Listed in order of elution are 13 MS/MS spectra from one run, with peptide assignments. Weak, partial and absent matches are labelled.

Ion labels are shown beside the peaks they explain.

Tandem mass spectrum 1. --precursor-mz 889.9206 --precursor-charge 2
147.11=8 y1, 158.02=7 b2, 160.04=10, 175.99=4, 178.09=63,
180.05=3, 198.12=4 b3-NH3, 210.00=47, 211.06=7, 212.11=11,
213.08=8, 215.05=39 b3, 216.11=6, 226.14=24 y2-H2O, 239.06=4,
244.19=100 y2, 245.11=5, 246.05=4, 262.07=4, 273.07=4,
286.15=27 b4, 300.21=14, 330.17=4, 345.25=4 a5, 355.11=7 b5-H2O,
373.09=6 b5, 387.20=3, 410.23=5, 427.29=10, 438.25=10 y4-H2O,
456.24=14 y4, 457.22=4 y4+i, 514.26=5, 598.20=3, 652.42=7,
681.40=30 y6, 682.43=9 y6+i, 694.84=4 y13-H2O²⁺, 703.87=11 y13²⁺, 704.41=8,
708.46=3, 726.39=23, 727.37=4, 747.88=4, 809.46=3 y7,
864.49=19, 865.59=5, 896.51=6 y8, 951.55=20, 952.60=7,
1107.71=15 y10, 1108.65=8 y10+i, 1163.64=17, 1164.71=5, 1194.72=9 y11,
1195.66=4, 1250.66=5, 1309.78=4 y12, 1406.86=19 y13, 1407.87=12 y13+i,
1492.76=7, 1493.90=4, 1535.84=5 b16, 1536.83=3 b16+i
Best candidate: [Carbamyl]-GGGASPDSPNSKPQPDPK
Certainty: 0.85
Monoisotopic mass: 1777.8231 Da
Bond coverage: 13 of 17
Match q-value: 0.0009
Order taken from the database: G1-G2, P9-N10, P13-Q14, P15-D16

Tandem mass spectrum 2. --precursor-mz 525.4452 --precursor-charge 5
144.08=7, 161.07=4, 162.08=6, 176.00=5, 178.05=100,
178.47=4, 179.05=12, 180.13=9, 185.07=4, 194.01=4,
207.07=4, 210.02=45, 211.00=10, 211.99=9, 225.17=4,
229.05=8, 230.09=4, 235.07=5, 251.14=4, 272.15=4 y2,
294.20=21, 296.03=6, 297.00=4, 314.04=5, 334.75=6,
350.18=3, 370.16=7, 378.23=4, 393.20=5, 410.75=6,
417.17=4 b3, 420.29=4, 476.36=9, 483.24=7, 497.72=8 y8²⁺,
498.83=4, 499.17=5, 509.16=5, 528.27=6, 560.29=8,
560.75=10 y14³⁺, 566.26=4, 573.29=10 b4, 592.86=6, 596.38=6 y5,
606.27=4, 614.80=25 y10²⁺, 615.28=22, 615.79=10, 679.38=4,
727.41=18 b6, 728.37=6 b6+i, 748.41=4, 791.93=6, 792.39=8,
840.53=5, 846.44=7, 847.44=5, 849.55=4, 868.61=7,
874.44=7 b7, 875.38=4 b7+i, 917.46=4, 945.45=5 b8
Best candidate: C[Pyro-carbamidomethyl]IC[Carbamidomethyl]RPGFAPSHEPHHC[Carbamidomethyl]TPARPR
Certainty: 0.70

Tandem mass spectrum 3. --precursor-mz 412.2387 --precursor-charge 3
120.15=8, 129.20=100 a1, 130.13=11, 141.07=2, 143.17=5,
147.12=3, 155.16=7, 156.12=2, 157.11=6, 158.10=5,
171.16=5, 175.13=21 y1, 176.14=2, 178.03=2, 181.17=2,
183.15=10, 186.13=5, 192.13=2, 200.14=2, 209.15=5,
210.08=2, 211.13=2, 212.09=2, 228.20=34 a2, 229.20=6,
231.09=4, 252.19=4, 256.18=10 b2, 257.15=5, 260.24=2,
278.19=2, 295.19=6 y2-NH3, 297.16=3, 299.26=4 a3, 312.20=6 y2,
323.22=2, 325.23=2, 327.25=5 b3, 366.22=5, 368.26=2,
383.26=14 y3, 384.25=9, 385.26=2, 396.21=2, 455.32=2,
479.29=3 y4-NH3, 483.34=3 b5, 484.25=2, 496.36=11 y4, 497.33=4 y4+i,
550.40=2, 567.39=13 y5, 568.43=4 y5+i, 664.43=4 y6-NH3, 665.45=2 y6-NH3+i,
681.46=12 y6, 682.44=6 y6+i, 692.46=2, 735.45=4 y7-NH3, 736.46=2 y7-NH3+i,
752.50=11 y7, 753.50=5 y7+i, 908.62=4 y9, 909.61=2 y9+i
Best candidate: [Carbamidomethyl]-VVAGVANALAHR
Certainty: 0.65

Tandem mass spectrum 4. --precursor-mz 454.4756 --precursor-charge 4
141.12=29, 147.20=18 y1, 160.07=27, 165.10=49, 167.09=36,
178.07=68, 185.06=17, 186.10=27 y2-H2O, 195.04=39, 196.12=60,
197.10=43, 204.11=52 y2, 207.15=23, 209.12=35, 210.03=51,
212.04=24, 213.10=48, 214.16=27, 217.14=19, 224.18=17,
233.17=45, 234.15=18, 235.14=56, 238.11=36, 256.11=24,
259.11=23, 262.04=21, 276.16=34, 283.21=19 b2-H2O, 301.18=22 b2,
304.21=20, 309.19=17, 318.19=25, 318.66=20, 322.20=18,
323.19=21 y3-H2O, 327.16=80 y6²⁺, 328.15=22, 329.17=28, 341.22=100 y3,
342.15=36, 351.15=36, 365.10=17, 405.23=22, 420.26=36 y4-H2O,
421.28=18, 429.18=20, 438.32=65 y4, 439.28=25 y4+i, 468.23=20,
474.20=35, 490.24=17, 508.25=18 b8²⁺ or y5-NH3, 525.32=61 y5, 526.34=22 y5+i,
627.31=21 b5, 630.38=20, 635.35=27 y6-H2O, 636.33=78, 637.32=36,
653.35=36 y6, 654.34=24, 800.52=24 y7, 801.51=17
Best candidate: [Carbamidomethyl]-DKPDNFQLFQSPHGK
Certainty: 0.70

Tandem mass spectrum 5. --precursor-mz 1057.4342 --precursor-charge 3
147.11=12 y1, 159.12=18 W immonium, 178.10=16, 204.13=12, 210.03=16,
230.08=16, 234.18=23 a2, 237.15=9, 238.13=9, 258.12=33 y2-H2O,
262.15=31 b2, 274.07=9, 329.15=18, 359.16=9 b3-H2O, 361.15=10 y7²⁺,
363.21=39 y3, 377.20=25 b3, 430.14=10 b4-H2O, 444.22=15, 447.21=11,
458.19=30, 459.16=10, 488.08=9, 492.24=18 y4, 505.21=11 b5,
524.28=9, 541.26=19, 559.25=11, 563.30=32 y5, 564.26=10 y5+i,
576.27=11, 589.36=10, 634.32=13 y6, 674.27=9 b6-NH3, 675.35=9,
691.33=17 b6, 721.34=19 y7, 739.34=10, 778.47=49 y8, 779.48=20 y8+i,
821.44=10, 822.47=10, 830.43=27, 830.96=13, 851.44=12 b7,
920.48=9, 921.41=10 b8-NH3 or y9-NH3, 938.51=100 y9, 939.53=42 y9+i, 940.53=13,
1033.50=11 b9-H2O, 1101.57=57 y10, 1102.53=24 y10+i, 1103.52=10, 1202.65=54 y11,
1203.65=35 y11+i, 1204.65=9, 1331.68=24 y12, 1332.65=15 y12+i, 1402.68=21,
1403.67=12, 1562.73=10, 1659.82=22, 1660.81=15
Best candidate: NFDAGWC[Carbamidomethyl]SIGASNNPC[Carbamidomethyl]SETYC[Carbamidomethyl]GSAAESEK at M+1
Certainty: 0.85
Monoisotopic mass: 3168.2495 Da
Bond coverage: 16 of 28
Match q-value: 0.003
Order taken from the database: N1-F2, A4-G5, S8-S17, S27-E28

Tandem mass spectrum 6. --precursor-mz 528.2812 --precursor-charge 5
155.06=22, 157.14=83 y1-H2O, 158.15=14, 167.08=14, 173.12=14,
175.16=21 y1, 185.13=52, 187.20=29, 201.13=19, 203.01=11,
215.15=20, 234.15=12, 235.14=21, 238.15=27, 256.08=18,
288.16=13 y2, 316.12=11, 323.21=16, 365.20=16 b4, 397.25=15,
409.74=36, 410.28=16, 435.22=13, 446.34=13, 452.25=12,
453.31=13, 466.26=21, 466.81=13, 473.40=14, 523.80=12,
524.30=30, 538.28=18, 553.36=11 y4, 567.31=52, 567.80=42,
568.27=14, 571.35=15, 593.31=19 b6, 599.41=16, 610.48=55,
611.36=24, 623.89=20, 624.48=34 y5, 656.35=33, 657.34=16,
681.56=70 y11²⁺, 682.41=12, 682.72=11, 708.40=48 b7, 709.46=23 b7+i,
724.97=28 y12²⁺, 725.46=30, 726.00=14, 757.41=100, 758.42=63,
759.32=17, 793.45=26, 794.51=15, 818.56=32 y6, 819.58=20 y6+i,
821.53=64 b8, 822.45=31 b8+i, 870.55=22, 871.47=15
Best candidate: AVGHLDDLPGTLSDLSDLH[Carbamidomethyl]AHKLR
Certainty: 0.70
Close rivals: AVGHLDDLPGTLSDLSDLHAH[Carbamidomethyl]KLR, 0.05

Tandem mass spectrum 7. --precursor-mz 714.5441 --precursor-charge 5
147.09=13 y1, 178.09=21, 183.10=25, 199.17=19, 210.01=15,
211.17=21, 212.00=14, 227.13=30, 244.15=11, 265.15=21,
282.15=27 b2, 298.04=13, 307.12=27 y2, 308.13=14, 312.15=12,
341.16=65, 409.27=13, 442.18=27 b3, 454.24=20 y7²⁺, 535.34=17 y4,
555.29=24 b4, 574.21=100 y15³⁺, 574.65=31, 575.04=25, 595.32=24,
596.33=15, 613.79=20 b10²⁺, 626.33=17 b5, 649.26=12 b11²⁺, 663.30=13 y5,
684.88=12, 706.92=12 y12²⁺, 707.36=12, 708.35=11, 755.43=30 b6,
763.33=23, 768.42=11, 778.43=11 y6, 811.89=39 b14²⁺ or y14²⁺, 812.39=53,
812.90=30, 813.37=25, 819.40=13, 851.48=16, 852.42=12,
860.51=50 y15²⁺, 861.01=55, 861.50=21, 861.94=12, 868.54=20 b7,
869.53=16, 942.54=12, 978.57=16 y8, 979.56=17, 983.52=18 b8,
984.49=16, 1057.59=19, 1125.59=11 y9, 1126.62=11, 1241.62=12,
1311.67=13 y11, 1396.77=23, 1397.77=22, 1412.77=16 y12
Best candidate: SH[Carbamidomethyl]C[Carbamidomethyl]IAEIDKDAVPENLPPLTADFAEDKEVC[Carbamidomethyl]K
Certainty: 0.40
Close rivals: [Carbamidomethyl]-SHC[Carbamidomethyl]IAEIDKDAVPENLPPLTADFAEDKEVC[Carbamidomethyl]K, 0.35

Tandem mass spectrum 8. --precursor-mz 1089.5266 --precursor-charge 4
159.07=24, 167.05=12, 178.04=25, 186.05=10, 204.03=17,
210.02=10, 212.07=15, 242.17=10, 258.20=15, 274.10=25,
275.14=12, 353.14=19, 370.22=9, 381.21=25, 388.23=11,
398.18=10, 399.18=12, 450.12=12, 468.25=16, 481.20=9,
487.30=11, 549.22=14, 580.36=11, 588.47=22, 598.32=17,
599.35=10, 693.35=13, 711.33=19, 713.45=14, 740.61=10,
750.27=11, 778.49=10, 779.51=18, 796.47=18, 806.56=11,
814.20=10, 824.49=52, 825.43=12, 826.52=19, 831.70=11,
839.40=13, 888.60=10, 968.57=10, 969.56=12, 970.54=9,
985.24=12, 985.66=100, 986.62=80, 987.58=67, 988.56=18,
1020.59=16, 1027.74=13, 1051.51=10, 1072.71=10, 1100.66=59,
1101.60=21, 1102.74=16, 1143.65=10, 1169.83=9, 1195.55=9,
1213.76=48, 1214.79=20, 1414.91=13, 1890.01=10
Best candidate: no peptide assigned

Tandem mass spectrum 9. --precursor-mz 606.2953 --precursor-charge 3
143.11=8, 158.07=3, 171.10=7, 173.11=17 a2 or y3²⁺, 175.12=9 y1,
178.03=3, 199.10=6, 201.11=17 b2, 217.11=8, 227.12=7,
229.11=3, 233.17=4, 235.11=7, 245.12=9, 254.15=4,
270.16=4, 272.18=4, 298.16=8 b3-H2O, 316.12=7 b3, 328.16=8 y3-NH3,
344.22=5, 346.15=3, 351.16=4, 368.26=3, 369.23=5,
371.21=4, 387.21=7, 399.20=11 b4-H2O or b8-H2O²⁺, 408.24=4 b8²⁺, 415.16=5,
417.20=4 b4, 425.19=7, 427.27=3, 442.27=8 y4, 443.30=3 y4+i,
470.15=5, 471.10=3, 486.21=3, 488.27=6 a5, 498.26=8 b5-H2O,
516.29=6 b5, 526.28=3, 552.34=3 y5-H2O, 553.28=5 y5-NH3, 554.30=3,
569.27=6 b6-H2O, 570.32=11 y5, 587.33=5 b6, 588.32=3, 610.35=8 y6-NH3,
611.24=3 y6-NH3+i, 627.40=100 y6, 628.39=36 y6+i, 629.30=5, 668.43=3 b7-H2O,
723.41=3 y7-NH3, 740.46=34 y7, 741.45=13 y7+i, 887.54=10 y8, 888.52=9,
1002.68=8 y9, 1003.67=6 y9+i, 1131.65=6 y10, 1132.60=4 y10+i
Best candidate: AEDTVAVEDFLGQN[Ammonia-loss]GLR
Certainty: 0.65

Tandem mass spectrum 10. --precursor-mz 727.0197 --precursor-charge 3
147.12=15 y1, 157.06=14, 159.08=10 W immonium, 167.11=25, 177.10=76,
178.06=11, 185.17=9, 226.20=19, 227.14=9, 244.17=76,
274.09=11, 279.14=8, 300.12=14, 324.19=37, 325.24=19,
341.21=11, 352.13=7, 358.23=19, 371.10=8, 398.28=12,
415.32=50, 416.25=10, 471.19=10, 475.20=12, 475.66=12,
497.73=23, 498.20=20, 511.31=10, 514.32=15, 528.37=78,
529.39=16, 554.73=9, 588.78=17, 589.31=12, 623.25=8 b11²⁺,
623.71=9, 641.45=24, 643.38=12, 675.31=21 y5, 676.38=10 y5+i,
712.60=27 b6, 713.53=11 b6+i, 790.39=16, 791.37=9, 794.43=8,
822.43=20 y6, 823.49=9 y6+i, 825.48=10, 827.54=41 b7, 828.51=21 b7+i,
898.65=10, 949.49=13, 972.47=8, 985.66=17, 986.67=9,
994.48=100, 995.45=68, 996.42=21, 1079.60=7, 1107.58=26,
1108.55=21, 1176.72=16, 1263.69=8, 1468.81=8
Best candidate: INQGWLDSSRSLM[Oxidation]EQD[Carbamidomethyl]VK
Certainty: 0.40
Close rivals: INQGWLDSSRSLM[Oxidation]E[Carbamidomethyl]QDVK, 0.20

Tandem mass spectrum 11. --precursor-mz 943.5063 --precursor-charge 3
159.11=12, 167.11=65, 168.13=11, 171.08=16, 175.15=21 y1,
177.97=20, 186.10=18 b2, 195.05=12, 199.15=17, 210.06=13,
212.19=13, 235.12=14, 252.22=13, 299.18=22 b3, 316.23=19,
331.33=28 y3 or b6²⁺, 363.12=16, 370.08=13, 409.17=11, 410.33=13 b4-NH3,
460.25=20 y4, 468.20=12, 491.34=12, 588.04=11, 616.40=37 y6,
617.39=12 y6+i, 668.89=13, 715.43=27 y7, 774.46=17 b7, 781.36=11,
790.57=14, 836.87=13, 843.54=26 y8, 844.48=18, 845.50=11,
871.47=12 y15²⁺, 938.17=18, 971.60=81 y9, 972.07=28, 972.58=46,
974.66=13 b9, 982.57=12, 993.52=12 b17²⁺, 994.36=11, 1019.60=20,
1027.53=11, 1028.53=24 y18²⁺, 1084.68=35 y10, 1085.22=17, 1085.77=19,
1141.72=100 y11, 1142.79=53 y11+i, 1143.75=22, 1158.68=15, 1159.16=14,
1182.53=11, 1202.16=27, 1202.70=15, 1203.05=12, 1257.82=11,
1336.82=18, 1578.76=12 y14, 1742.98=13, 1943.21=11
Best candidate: KGIQSFLLSIYNEH[Carbamidomethyl]GIQQVGVEVGR
Certainty: 0.55
Close rivals: KGIQSFLLSIYNE[Carbamidomethyl]HGIQQVGVEVGR, 0.20

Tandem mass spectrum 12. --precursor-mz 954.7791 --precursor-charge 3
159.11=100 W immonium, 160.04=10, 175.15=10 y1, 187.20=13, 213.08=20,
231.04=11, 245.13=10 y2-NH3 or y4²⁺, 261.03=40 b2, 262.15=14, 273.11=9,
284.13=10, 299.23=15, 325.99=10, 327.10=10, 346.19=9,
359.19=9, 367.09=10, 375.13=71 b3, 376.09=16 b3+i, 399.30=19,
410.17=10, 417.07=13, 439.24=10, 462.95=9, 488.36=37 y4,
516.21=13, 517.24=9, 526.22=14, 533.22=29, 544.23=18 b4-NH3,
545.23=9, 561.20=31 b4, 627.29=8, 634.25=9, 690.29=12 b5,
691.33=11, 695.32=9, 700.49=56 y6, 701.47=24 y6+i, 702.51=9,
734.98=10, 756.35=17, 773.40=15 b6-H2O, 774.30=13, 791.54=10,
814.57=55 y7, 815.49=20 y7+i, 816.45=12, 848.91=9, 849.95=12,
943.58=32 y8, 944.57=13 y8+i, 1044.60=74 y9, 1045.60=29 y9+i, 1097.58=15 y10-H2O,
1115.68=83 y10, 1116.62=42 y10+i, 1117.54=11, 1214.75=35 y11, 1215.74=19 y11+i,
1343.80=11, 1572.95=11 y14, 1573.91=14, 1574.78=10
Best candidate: YN[Ammonia-loss]NWETIEAWTEQVATENPDLISR
Certainty: 0.50
Close rivals: YNN[Ammonia-loss]WETIEAWTEQVATENPDLISR, 0.20

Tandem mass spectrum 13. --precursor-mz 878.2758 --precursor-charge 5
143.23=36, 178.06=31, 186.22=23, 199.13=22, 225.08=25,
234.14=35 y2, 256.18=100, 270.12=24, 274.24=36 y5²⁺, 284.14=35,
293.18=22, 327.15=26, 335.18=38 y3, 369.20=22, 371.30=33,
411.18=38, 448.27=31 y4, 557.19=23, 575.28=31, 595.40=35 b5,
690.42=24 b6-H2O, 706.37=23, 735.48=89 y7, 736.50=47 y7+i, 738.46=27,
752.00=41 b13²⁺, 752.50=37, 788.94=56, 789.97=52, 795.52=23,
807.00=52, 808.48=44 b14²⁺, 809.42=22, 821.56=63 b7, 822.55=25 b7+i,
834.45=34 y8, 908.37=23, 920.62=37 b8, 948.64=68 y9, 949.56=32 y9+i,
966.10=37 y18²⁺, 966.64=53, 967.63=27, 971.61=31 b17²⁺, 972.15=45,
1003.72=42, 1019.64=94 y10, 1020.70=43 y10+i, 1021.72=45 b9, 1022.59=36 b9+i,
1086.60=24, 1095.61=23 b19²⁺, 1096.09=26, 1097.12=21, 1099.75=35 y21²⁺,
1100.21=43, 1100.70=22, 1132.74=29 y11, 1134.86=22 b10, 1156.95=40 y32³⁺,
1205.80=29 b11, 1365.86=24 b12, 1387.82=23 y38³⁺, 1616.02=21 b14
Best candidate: LLSH[Carbamidomethyl]SLLVTLAC[Carbamidomethyl]HLPNDFTPAVHASLDKFLANVSTVLTSK
Certainty: 0.30
Close rivals: [Carbamidomethyl]-LLSHSLLVTLAC[Carbamidomethyl]HLPNDFTPAVHASLDKFLANVSTVLTSK, 0.20

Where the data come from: Protein digestion was performed with trypsin. Fragmentation: HCD. Fragment masses are of low resolution, good to about 0.5 m/z.